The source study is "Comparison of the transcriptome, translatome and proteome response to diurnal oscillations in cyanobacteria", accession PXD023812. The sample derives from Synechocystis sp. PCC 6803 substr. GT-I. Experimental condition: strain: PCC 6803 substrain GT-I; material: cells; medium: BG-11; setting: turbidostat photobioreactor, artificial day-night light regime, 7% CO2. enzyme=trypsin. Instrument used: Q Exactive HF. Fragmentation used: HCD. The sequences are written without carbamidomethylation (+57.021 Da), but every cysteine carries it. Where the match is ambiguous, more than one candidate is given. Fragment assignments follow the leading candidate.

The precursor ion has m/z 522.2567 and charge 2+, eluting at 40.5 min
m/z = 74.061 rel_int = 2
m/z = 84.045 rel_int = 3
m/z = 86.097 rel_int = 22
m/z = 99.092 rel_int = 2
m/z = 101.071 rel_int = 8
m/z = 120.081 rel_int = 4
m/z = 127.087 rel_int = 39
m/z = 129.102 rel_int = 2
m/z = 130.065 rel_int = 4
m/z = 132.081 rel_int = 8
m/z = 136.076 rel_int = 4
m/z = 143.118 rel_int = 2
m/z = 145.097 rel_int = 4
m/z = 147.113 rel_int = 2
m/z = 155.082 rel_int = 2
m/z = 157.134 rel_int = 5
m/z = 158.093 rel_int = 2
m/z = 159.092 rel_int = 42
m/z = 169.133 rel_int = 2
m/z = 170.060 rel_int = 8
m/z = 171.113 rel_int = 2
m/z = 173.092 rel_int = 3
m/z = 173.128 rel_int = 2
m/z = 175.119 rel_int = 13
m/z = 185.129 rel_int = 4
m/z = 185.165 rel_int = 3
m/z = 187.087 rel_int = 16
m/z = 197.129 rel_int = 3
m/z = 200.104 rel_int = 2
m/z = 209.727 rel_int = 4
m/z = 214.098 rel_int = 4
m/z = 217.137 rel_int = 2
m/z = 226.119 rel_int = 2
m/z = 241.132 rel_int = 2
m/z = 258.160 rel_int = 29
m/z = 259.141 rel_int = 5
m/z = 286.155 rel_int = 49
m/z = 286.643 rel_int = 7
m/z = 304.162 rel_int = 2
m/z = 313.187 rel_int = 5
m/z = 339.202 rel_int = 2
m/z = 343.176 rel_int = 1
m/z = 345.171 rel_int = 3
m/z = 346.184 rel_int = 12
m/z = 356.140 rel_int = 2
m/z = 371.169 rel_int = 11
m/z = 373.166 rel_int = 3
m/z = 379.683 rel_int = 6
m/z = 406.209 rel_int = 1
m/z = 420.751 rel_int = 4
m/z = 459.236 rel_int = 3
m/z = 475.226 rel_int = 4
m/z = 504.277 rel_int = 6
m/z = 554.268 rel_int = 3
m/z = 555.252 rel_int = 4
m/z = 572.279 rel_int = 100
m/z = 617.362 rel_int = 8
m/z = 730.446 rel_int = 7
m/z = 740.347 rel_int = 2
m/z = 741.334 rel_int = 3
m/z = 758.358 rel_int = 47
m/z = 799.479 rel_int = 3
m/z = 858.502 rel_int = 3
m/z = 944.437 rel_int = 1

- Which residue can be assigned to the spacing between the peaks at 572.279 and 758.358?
  Taking the difference yields 186.079, in agreement with tryptophan (W), residue mass 186.079.

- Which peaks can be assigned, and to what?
  y1 = 175.119, y3 = 346.184, y4 = 475.226, y5 = 572.279, y5++ = 286.643, y6 = 758.358, y6++ = 379.683, y7 = 944.437, b2 = 286.155, y1-NH3 = 158.093, y5-H2O = 554.268, y5-NH3 = 555.252, y6-H2O = 740.347, y6-NH3 = 741.334, y6-NH3++ = 371.169, a2 = 258.160, WW-CO internal = 345.171, WW internal = 373.166, imm. E-H2O = 84.045, imm. W = 159.092

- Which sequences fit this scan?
  VWWPEGNR, confident, 99%

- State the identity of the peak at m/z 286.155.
  m/z 286.155 is identified as b2, representing the first 2 residues (VW), charge 1+.

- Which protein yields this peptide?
  Large ribosomal subunit protein bL28 (rpmB, P72851), residues 38 to 45.

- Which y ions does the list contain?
  y1, y3, y4, y5, y6 and y7.

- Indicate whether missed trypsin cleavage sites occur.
  There are none.